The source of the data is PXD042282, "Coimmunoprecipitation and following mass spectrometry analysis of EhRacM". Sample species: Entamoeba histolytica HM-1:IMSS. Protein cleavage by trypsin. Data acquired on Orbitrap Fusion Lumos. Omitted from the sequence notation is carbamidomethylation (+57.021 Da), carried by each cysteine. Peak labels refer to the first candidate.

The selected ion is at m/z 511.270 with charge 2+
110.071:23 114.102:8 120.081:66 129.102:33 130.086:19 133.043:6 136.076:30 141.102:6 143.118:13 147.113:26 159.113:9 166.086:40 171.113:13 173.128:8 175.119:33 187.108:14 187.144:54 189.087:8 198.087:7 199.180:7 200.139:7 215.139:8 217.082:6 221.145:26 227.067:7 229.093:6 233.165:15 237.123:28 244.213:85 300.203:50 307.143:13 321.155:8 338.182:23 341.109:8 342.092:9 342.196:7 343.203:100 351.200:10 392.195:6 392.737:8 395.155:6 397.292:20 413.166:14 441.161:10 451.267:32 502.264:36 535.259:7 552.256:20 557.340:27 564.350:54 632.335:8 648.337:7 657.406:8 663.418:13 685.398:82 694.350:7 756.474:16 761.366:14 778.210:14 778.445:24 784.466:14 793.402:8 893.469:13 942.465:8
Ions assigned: 175.119 y1, 338.182 y2, 451.267 y3, 564.350 y4, 663.418 y5, 778.445 y6, 893.469 y7, 321.155 y2-NH3, 227.067 b2-NH3, 341.109 b3-H2O, 342.092 b3-NH3, 441.161 b4-NH3, 502.264 parent-H2O^2, 136.076 immonium Y
Peptide: QDDVLIYR
Confidence: 0.99
Modifications: none
Molecular formula: C45H72N12O15
Theoretical neutral mass: 1020.5240 Da
Share of listed intensity explained: 23%
Protein's organism: Entamoeba histolytica
Observed mass: 1020.525 Da